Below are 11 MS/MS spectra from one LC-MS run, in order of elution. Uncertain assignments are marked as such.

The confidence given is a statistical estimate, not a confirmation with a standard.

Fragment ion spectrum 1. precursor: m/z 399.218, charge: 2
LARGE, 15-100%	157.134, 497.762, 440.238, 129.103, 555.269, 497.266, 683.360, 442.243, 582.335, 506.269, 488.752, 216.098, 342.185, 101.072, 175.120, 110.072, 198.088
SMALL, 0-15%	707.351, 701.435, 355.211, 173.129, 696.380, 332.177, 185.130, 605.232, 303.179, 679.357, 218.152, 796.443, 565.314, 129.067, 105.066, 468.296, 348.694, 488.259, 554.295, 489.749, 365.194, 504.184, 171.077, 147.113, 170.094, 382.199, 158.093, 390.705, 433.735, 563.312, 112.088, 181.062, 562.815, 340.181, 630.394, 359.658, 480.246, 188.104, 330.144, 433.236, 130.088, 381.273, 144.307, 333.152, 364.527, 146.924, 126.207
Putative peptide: TNNLHAK 0.99
Modified residues: none | Intensity explained: 23%
Matched peaks: 129.103 y1-H2O, 582.335 y5, 216.098 b2, 110.072 Imm-H, 198.088 b2-H2O, 355.211 y3, 696.380 y6, 679.357 y6-NH3, 218.152 y2, 565.314 y5-NH3, 468.296 y4, 348.694 y6 2+, 147.113 y1, 390.705 p-NH3 2+, 340.181 y6-NH3 2+, 188.104 a2, 330.144 b3, 130.088 y1-NH3

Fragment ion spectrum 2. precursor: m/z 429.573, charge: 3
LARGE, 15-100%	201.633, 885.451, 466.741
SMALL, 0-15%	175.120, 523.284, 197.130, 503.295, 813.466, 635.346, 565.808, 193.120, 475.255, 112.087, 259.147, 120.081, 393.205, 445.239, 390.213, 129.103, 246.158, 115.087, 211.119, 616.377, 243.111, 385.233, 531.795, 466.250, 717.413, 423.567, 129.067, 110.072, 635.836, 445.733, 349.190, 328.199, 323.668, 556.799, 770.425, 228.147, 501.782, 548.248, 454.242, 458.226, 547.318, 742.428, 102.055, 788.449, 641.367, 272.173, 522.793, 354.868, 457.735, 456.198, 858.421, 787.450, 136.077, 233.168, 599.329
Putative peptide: [-18.0106]-EIIFREDARR 0.70
Matched peaks: 201.633 y3 2+, 885.451 b7, 466.741 y7-NH3 2+, 175.120 y1, 523.284 y8-NH3 2+, 197.130 a2, 193.120 y3-NH3 2+, 475.255 y7 2+, 112.087 Imm-R-NH3, 259.147 y4 2+, 120.081 Imm-F, 393.205 y6-NH3 2+, 385.233 y3-NH3, 531.795 y8 2+, 466.250 y7-H2O 2+, 423.567 p-H2O 3+, 323.668 y5 2+, 556.799 b9 2+, 770.425 b6, 228.147 internal AR, 548.248 internal FRED, 742.428 a6, 102.055 Imm-E, 522.793 y8-H2O 2+, 354.868 y8 3+

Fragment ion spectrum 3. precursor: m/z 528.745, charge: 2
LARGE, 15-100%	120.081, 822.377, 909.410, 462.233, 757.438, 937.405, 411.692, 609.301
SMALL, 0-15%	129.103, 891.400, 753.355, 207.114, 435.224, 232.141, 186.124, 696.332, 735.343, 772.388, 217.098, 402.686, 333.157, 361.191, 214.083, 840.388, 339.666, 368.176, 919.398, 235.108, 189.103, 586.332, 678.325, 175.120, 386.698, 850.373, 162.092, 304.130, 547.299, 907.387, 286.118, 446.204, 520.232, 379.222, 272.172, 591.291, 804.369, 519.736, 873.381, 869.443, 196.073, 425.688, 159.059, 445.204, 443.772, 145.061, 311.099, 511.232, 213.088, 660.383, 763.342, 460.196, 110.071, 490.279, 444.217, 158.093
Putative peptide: FSS[-18.0106]GSFTEGR 0.80; or FSSGS[-18.0106]FTEGR 0.10
The doubt is over which residue is modified.
Matched peaks (top candidate): 120.081 Imm-F, 822.377 y8, 909.410 y9, 462.233 y4, 411.692 y8 2+, 609.301 y5, 891.400 y9-H2O, 753.355 y7, 207.114 a2, 232.141 y2, 696.332 y6, 735.343 y7-H2O, 217.098 b2-H2O, 402.686 y8-H2O 2+, 214.083 internal SS[-18.0106]G, 339.666 y6-H2O 2+, 368.176 y7-H2O 2+, 235.108 b2, 678.325 y6-H2O, 175.120 y1, 304.130 b3, 286.118 b3-H2O, 446.204 y9-H2O 2+, 520.232 p-NH3 2+, 591.291 y5-H2O, 804.369 y8-H2O, 519.736 p-H2O 2+, 196.073 internal SS[-18.0106]G-H2O, 445.204 y4-NH3, 145.061 internal GS, 444.217 y4-H2O, 158.093 y1-NH3

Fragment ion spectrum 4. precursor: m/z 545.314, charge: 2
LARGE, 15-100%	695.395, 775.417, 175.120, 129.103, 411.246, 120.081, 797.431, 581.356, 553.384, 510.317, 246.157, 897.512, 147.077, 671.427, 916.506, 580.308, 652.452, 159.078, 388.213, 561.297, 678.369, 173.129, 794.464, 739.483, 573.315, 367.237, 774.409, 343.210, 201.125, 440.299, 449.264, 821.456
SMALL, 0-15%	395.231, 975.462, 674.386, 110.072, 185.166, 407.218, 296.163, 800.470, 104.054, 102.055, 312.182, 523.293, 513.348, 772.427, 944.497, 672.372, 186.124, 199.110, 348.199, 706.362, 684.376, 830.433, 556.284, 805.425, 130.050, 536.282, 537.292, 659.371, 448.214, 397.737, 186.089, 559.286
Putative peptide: [-18.0106]-EALVNAVVHR 0.75
Matched peaks: 695.395 y6, 175.120 y1, 411.246 y3, 581.356 y5, 510.317 y4, 897.512 b9-H2O, 580.308 b6, 678.369 y6-NH3, 794.464 y7, 367.237 a4, 395.231 b4, 110.072 Imm-H, 296.163 b3, 102.055 Imm-E, 312.182 y2, 348.199 y6 2+, 397.737 y7 2+

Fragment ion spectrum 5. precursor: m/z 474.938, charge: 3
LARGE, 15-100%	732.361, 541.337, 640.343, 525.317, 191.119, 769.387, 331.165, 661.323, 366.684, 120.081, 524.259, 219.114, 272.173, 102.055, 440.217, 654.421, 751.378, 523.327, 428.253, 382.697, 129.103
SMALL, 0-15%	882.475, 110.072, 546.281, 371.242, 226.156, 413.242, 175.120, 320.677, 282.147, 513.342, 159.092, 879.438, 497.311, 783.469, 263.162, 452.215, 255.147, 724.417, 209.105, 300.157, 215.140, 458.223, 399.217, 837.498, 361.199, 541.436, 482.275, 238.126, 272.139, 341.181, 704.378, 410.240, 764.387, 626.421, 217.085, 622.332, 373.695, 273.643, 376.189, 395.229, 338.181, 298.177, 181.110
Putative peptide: KPTTILEDAT[-18.0106]VPR 0.85
Modified residues: dehydration on T10 | Intensity explained: 44%
Matched peaks: 541.337 b5, 640.343 y6, 525.317 y5, 769.387 y7, 272.173 y2, 102.055 Imm-E, 654.421 b6, 751.378 y7-H2O, 523.327 b5-H2O, 428.253 b4, 882.475 y8, 371.242 y3, 226.156 b2, 413.242 internal PTTI, 175.120 y1, 320.677 y6 2+, 282.147 internal PTT-H2O, 513.342 a5, 783.469 b7, 263.162 y5 2+, 255.147 y2-NH3, 300.157 internal PTT, 410.240 b4-H2O, 622.332 y6-H2O, 376.189 y7-H2O 2+

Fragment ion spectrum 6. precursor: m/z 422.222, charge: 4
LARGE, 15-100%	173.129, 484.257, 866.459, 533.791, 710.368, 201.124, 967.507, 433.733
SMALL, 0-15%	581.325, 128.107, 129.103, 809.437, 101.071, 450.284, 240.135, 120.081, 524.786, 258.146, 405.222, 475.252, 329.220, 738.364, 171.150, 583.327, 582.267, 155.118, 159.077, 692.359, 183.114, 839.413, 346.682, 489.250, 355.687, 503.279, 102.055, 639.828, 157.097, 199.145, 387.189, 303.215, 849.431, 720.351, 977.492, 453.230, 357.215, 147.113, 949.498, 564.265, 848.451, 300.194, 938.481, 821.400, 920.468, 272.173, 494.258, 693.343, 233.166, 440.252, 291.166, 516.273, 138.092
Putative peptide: unassigned

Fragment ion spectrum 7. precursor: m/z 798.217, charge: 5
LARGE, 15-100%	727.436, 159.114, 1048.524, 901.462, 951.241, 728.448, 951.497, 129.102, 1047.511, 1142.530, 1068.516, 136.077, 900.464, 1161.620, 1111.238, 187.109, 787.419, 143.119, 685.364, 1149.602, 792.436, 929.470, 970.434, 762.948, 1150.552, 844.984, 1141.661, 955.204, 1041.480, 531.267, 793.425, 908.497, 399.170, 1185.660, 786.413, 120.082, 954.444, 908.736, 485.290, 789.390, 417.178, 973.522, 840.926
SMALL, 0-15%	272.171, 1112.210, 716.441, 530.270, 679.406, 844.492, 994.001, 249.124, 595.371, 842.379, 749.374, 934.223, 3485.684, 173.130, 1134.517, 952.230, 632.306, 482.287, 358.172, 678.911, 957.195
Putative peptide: SVATNALGEDYMKTHPDVLEQYAPYGLTK[+14.0157]PIPANLR 0.30
Matched peaks: 727.436 y13 2+, 159.114 a2, 136.077 Imm-Y, 187.109 b2, 762.948 y14 2+, 1150.552 b21 2+, 908.497 y16 2+, 485.290 y13 3+, 844.492 y15 2+, 358.172 internal ATNA, 678.911 y12 2+

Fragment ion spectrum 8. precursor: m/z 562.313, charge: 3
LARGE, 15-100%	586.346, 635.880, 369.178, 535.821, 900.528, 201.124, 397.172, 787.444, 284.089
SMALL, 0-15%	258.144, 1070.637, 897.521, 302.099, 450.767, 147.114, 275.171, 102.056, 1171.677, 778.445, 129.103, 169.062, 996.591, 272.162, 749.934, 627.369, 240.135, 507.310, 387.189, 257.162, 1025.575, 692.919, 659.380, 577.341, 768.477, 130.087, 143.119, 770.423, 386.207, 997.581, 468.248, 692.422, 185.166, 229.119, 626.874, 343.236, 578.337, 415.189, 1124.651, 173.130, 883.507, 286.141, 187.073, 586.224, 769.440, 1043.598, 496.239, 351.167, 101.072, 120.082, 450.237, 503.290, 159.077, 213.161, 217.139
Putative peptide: no reliable match

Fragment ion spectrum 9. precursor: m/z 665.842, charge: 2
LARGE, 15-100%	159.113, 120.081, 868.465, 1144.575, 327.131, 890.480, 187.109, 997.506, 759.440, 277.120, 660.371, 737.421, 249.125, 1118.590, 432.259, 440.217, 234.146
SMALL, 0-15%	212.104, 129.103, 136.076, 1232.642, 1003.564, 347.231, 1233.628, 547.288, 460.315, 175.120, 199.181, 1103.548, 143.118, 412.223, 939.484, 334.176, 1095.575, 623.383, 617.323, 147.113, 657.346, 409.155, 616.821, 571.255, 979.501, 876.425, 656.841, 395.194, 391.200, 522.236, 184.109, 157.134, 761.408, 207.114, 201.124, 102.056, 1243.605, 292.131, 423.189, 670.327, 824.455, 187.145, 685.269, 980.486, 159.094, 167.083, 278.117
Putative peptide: SVFEMNYLLSK 0.99
Modified residues: none | Intensity explained: 58%
Matched peaks: 159.113 a2, 120.081 Imm-F, 868.465 y7, 1144.575 y9, 187.109 b2, 997.506 y8, 277.120 internal FE, 737.421 y6, 249.125 internal FE-CO, 234.146 y2, 129.103 y1-H2O, 136.076 Imm-Y, 347.231 y3, 460.315 y4, 334.176 b3, 623.383 y5, 147.113 y1, 657.346 p-H2O 2+ M+1, 409.155 internal MNY, 979.501 y8-H2O, 656.841 p-H2O 2+, 391.200 internal NYL, 522.236 internal MNYL, 201.124 internal LS, 102.056 Imm-E, 980.486 y8-NH3, 278.117 internal NY

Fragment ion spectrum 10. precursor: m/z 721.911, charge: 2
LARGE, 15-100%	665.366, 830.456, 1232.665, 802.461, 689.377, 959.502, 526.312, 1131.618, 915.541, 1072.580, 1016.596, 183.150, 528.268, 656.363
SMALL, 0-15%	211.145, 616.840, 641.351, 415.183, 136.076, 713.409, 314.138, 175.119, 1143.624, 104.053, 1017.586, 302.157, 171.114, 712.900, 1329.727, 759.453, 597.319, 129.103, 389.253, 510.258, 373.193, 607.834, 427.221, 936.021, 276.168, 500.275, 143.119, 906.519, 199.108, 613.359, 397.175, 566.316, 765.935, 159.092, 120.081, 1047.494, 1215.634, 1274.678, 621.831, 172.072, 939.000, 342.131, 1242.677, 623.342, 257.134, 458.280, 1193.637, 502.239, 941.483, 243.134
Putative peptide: LPTDTLLYHLTR 0.90
Modified residues: none | Intensity explained: 66%
Matched peaks: 665.366 y11 2+, 1232.665 y10, 802.461 y6, 689.377 y5, 526.312 y4, 1131.618 y9, 915.541 y7, 1016.596 y8, 183.150 a2, 528.268 b5, 656.363 y11-H2O 2+, 211.145 b2, 616.840 y10 2+, 641.351 b6, 415.183 internal PTDT, 136.076 Imm-Y, 314.138 internal PTD, 175.119 y1, 171.114 internal PT-CO, 712.900 p-H2O 2+, 1329.727 y11, 389.253 y3, 510.258 b5-H2O, 607.834 y10-H2O 2+, 427.221 b4, 276.168 y2, 500.275 a5, 199.108 internal PT, 613.359 a6, 566.316 y9 2+, 1215.634 y10-NH3, 623.342 b6-H2O, 458.280 y7 2+

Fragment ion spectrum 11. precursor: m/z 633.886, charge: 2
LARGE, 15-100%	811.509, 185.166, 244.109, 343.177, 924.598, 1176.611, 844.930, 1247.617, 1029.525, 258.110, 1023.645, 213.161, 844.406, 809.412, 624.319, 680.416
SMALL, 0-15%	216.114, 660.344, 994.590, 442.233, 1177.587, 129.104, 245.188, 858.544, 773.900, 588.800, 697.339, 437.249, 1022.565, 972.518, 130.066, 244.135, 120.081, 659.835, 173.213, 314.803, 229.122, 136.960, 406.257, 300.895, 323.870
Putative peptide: GWVLPVRDVLI 0.55
Matched peaks: 811.509 y7, 244.109 b2, 343.177 b3, 924.598 y8, 1023.645 y9, 680.416 internal PVRDVL, 216.114 a2, 994.590 a9, 245.188 y2, 1022.565 b9, 406.257 y7 2+

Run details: organism=Desulfofundulus sp. TPOSR. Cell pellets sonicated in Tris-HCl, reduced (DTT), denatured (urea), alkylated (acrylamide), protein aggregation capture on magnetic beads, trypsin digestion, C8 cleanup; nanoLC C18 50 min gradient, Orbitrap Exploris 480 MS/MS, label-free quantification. Recorded for this sample: strain: TPOSR (DSM 110707); genome: GCF_011393055.1; material: cells; treatment: lactate (20 mM) as electron donor; time: mid-exponential phase. The enzyme used for digestion was trypsin. Tandem mass spectra were obtained on Orbitrap Exploris 480 by means of HCD fragmentation.